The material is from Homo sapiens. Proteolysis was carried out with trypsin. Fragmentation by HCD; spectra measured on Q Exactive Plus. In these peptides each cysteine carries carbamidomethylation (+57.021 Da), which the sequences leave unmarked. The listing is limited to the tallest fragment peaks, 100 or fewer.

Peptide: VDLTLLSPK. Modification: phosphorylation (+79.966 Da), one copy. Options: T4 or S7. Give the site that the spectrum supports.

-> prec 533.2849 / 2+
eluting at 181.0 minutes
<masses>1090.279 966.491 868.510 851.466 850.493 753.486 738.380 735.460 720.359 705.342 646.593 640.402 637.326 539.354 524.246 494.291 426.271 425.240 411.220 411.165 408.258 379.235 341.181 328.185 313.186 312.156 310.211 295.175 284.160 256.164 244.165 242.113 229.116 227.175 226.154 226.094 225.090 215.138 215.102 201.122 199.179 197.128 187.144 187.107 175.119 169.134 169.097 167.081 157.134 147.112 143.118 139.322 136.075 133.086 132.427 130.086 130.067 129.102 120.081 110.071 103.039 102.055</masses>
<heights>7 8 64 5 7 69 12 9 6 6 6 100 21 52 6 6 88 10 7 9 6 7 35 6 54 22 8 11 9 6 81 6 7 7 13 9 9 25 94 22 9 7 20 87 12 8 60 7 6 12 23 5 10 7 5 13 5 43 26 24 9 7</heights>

Checked against y3 at 411.165, y4 at 524.246 and y5 at 637.326: S7 fits, no fit for T4. It is on S7, making the peptide VDLTLLS[+79.9663]PK.

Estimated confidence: near certain
Assignments:
y1	147.112
y2	244.165
y3	411.165
y4	524.246
y5	637.326
y6	738.380
y7	851.466
y8	966.491
b2	215.102
b3	328.185
y1-H2O	129.102
y1-NH3	130.086
y2-H2O	226.154
y3-H3PO4	313.186
y4-H3PO4	426.271
y5-H3PO4	539.354
y6-H3PO4	640.402
y6-H2O	720.359
y7-H3PO4	753.486
y8-H3PO4	868.510
b4-H2O	411.220
a2	187.107
int LT-CO	187.144
int LT-H2O	197.128
int LL-CO	199.179
int DL-CO	201.122
int LT	215.138
int LL	227.175
int DL	229.116